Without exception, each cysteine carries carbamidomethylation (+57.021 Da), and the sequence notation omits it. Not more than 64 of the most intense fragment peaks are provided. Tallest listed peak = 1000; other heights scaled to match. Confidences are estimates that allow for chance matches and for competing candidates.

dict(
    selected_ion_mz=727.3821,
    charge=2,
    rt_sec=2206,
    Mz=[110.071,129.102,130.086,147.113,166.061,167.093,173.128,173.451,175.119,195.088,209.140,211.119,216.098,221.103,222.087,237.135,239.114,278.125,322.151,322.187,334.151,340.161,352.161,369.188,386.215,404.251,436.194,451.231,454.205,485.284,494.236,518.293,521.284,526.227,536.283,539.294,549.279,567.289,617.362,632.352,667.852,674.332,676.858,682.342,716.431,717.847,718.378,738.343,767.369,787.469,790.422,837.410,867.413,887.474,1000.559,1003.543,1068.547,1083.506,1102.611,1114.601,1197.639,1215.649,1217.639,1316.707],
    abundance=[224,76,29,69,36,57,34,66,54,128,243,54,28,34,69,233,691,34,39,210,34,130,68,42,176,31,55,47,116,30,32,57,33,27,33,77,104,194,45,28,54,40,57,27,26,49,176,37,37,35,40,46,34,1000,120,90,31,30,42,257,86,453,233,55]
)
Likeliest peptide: HVDVSEAVVNSGIK - fairly high, 90%
Monoisotopic mass: 1452.7573 Da
Intensity explained: 28%
Cleavages seen: 10 of 13
Protein: Rhodanese-like domain-containing protein (SMUL_2020, A0AA86E044)
Precursor neutral mass: 1452.750 Da
Annotated peaks: 147.113 = y1, 404.251 = y4, 518.293 = y5, 617.362 = y6, 716.431 = y7, 787.469 = y8, 1003.543 = y10, 1102.611 = y11, 1217.639 = y12, 1316.707 = y13, 237.135 = b2, 352.161 = b3, 451.231 = b4, 738.343 = b7, 837.410 = b8, 129.102 = y1-H2O, 130.086 = y1-NH3, 334.151 = b3-H2O, 209.140 = a2, 718.378 = parent-H2O++, 110.071 = H immonium
Likely co-fragmented peptide: THTNLPASFVPNR, charge 2, m/z 727.38; its peaks: 175.119 = y1, 239.114 = b2, 340.161 = b3, 386.215 = y3, 454.205 = b4, 485.284 = y4, 567.289 = b5, 632.352 = y5, 790.422 = y7, 887.474 = y8, 1000.559 = y9, 1068.547 = b10, 1114.601 = y10, 1215.649 = y11

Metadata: Species in the dataset: Sulfurospirillum multivorans and Sulfurospirillum cavolei NBRC 109482. Recorded for this sample: material: cells; extract: crude extract, short SDS gel cleanup. Proteins were subjected to digestion with trypsin. Setup: Orbitrap Fusion, HCD.